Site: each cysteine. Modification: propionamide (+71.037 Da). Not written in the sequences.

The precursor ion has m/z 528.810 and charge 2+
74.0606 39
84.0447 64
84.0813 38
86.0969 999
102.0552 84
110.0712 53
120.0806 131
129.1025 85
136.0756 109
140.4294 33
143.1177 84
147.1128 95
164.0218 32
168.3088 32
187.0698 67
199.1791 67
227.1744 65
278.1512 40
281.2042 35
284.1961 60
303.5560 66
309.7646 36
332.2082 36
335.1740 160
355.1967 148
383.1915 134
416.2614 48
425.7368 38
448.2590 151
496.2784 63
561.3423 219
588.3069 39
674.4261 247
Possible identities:
  (pyro)-QTGLLLLGMK [0.99]
Molecular formula: C48H85N11O13S | Matched intensity: 74% | Cleavages seen: 6 of 9 | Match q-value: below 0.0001 | Protein match: Peroxisomal sarcosine oxidase (PIPOX, Q29RU9) | Protein positions: 89-98 | Protein's organism: Bos taurus | Measured neutral mass: 1055.605 Da | Order not shown by the fragments: Q1-L4
Ions assigned: y1+ 147.1128, y2+ 278.1512, y3+ 335.1740, y4+ 448.2590, y5+ 561.3423, y6+ 674.4261, b4+ 383.1915, b5+ 496.2784, y1-H2O+ 129.1025, a1+ 84.0447, a4+ 355.1967, internal LL-CO 199.1791, internal LL 227.1744, internal GLL 284.1961, imm T 74.0606, imm K-NH3 84.0813, imm L/I 86.0969

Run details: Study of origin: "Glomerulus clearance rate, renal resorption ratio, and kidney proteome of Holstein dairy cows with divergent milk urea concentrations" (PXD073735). The sample is from Bos taurus. Sample conditions: strain: German Holstein; material: kidney cortex and medulla; medium: total mixed ration, 15% crude protein. The peptides come from proteins digested with trypsin. Spectrometer: Q Exactive HF.